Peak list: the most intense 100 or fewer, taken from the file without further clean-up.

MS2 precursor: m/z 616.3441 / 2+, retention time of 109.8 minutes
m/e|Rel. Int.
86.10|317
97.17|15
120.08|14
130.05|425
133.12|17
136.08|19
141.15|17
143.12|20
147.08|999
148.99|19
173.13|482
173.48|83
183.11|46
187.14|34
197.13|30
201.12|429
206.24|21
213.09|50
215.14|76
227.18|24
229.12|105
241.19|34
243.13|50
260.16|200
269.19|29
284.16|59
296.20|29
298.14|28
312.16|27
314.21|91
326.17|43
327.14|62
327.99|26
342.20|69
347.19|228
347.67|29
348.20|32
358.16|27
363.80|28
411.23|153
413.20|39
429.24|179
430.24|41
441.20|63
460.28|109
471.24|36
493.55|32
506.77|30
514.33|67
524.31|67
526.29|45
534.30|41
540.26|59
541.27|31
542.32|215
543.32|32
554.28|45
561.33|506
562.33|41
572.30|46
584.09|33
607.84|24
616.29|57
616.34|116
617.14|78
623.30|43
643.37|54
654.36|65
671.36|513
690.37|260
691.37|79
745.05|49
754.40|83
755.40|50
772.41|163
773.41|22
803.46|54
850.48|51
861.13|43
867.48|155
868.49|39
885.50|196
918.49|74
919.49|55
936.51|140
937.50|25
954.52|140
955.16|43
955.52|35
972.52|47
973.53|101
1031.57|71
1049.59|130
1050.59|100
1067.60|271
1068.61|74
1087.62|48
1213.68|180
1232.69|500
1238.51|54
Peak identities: 147.08 [y1 +Q]; 260.16 [y2 +L]; 347.19 [y3 +S]; 460.28 [y4 +L]; 561.33 [y5 +T]; 690.37 [y6 +E]; 803.46 [y7 +L]; 918.49 [y8 +D]; 1031.57 [y9 +L]; 201.12 [b2 +SL]; 314.21 [b3 +L]; 429.24 [b4 +D]; 542.32 [b5 +L]; 671.36 [b6 +E]; 772.41 [b7 +T]; 885.50 [b8 +L]; 972.52 [b9 +S]; 130.05 [y1-NH3]; 243.13 [y2-NH3]; 183.11 [b2-H2O]; 296.20 [b3-H2O]; 411.23 [b4-H2O]; 524.31 [b5-H2O]; 754.40 [b7-H2O]; 867.48 [b8-H2O]; 954.52 [b9-H2O]; 1067.60 [b10-H2O]; 173.13 [a2]; 514.33 [a5]; 643.37 [a6]; 616.34 [precursor^2]; 187.14 [internal TL-CO]; 197.13 [internal TL-H2O]; 215.14 [internal TL]; 227.18 [internal LL]; 229.12 [internal LD]; 342.20 [internal LLD]; 358.16 [internal DLE]; 86.10 [imm. L/I]; 348.20 [y3 isotope]; 430.24 [b4 isotope]; 543.32 [b5 isotope]; 562.33 [y5 isotope]; 691.37 [y6 isotope]; 755.40 [b7-H2O isotope]; 773.41 [b7 isotope]; 868.49 [b8-H2O isotope]; 919.49 [y8 isotope]; 955.52 [b9-H2O isotope]; 1068.61 [b10-H2O isotope]
Best candidate: SLLDLETLSLQ
Certainty: almost certain, 99%
Modified residues: none; Elemental formula: C54H94N12O20; From protein: Proline and serine-rich protein 3 (PROSER3, Q2NL68); Organism: Homo sapiens

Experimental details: This one is from Homo sapiens. Conditions of this sample: run type: fraction series; strain: SK-N-MC expressing HLA-A*02:01; material: cells; health: Ewing sarcoma; treatment: untreated; extract: HLA class I peptides (bb7.2 immunoprecipitation); fraction: 7. The peptides were analyzed without enzymatic digestion. Note that the instrument was Orbitrap Fusion.